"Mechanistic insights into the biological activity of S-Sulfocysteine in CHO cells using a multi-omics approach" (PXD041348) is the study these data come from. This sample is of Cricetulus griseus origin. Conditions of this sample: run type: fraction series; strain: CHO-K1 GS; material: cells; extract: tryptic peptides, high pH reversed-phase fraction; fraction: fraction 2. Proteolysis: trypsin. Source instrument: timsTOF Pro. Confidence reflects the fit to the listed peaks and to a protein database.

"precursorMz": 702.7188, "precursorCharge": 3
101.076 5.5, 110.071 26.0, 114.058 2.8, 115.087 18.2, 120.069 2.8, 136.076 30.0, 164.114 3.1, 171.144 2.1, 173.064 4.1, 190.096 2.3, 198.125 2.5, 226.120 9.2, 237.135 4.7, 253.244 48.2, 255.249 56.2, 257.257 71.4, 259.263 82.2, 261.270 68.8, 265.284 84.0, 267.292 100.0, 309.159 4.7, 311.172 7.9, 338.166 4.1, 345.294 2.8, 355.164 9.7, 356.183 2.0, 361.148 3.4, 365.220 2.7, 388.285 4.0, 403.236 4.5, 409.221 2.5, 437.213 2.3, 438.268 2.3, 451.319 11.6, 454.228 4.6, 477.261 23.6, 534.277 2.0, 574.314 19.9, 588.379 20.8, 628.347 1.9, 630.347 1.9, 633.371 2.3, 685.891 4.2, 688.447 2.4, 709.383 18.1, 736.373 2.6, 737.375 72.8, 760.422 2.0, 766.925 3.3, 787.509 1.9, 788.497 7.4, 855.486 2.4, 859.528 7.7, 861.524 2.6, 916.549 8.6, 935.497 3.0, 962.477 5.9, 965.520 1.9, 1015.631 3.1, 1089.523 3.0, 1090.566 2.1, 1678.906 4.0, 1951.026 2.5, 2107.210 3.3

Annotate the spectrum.
451.319: y1 | 588.379: y2 | 788.497: y4 | 859.528: y5 | 916.549: y6 | 1015.631: y7 | 766.925: y11++ | 477.261: b2 | 574.314: b3 | 737.375: b4 | 962.477: b6 | 628.347: y9-NH3++ | 709.383: a4 | 409.221: internal ATVH | 454.228: internal PQEV | 110.071: immonium H | 136.076: immonium Y

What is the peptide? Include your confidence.
* [TMTpro]-GDPYPQEVGATVHK[TMTpro] (confidence 99%)

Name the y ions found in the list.
y1, y2, y4, y5, y6, y7 and y11.

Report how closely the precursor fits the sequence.
Compared with the calculated m/z (702.7207), the error amounts to -2.7 ppm.

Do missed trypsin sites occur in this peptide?
None present.